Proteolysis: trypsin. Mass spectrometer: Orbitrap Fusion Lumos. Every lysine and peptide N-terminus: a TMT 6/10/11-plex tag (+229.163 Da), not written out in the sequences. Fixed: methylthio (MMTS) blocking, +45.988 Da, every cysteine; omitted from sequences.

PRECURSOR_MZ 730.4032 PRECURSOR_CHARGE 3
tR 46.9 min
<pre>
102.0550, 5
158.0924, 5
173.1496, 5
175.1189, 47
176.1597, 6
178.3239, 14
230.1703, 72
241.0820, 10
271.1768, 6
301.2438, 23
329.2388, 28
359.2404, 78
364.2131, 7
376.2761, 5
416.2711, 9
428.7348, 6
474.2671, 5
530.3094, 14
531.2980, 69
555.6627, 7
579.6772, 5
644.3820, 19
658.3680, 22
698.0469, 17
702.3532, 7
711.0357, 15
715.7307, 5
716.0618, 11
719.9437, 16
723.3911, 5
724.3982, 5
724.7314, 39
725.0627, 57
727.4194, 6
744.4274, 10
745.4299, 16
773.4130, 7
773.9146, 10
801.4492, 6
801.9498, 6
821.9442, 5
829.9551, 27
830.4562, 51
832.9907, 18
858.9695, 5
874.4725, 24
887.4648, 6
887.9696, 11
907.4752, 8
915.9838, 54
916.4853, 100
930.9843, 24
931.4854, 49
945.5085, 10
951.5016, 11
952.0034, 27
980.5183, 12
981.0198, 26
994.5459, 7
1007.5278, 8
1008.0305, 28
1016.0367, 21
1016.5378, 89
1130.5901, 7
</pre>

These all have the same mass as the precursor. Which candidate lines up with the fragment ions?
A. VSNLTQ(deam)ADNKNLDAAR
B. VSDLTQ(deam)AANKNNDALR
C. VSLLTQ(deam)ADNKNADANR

VSDLTQ(deam)AANKNNDALR (B).

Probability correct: 0.99
Fragment matches:
  158.09 y1-17
  175.12 y1
  230.17 whole tag
  271.18 y2-17
  301.24 a1
  329.24 b1
  359.24 y3
  416.27 b2
  474.27 y4
  530.31 y7^2
  531.30 b3
  644.38 b4
  658.37 y10^2
  702.35 y6
  724.40 p-18^3
  724.73 p-17^3
  725.06 p-17^3 M+1
  727.42 b5-18
  744.43 b10^2
  745.43 b5
  773.41 y12^2
  773.91 y12^2 M+1
  801.45 b11^2
  801.95 b11^2 M+1
  829.96 y13^2
  830.46 y13^2 M+1
  874.47 b6
  887.46 y14^2
  887.97 y14^2 M+1
  907.48 b13-17^2
  915.98 b13^2
  916.49 b13^2 M+1
  930.98 y15^2
  931.49 y15^2 M+1
  945.51 b7
  951.50 b14^2
  1016.54 b8
  1130.59 b9